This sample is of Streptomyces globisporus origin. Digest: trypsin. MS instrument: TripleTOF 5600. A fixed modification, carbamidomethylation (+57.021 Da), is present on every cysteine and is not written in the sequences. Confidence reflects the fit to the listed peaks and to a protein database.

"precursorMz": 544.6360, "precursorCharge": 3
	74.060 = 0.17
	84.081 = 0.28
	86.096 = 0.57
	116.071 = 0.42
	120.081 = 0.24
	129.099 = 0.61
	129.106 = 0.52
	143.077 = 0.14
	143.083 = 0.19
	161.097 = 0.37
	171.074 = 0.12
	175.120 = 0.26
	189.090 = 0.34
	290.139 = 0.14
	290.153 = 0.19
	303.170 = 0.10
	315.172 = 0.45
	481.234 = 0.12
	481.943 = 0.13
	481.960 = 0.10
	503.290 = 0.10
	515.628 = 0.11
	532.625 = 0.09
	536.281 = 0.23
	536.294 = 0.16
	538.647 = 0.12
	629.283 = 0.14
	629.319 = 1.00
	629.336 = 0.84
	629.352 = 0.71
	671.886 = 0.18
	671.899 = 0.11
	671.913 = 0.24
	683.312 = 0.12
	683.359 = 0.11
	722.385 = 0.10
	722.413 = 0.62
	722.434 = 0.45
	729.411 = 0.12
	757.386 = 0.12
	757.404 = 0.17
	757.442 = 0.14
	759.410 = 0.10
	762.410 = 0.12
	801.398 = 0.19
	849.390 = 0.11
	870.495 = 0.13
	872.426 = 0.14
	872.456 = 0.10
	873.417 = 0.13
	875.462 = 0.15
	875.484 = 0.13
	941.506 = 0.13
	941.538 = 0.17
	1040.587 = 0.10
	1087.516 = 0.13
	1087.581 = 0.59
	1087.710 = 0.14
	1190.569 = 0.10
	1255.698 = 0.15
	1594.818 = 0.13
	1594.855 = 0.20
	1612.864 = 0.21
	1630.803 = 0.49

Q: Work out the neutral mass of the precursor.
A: Result 1630.886 Da; calc: (m/z − 1.00728) × 3.

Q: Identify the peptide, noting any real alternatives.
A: STTSSKVAIKPLEDR, 99%

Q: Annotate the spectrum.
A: imm. T (74.060); imm. K-NH3 (84.081); imm. L/I (86.096); b(2)-H2O (171.074); y(1) (175.120); b(2) (189.090); b(3) (290.139); y(2) (290.153); SSK internal (303.170); y(5)^2 (315.172); y(13)^3 (481.943); y(14)^3 (515.628); precursor-H2O^3 (538.647); y(5) (629.319); b(13)^2 (671.886); y(13)^2 (722.413); b(14)^2 (729.411); b(8) (762.410); y(7) (870.495); b(9) (875.484); y(8) (941.538)